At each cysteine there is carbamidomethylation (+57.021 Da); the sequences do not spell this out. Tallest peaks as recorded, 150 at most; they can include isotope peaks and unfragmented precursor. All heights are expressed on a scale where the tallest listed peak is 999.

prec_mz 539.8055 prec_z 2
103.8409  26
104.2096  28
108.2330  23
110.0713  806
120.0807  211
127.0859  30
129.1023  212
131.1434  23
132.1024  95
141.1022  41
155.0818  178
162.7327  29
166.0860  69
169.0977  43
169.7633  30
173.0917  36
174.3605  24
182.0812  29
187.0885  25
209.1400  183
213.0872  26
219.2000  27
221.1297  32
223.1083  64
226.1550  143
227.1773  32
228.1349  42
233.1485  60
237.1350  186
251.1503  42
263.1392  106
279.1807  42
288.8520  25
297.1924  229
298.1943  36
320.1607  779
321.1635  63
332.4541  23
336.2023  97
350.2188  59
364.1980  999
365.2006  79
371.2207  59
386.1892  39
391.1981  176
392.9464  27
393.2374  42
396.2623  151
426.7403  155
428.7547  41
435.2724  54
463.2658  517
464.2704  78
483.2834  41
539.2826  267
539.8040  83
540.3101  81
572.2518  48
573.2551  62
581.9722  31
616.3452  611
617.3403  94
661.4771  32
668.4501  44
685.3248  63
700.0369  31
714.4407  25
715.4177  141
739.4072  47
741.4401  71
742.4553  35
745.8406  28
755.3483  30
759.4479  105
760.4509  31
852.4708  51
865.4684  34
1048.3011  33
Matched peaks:
y1 +F	166.09
y2 +G	223.11
y3 +P	320.16
y4 +A	391.20
y6 +PK	616.35
y7 +V	715.42
y8 +H	852.47
y8++	426.74
y9++ +L	483.28
b3 +(+42.01)-ALH	364.20
b4 +V	463.27
b7 +PKA	759.45
b8++ +P	428.75
b7-H2O	741.44
b7-H2O++	371.22
a3	336.20
a4	435.27
precursor++	539.80
internal-PG-CO	127.09
internal-AP-CO	141.10
internal-PG	155.08
internal-AP	169.10
internal-HV-CO	209.14
internal-PK	226.16
internal-HV	237.14
internal-LH	251.15
internal-PKA	297.19
internal-LHV	350.22
internal-VPKA	396.26
immonium H	110.07
immonium F	120.08
internal-PKA isotope	298.19
y3 isotope	321.16
b3 isotope	365.20
b4 isotope	464.27
precursor++ isotope	540.31
b7 isotope	760.45
Leading candidate: (+42.01)-ALHVPKAPGF
ID confidence: 99%
PTMs: acetylation on the N-terminus; Calculated monoisotopic mass: 1077.5971 Da; Intensity explained: 77%; Taxon: Homo sapiens; Order not fixed by the main ion series: P5-K6

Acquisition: The specimen is from Homo sapiens. Fragmentation | HCD.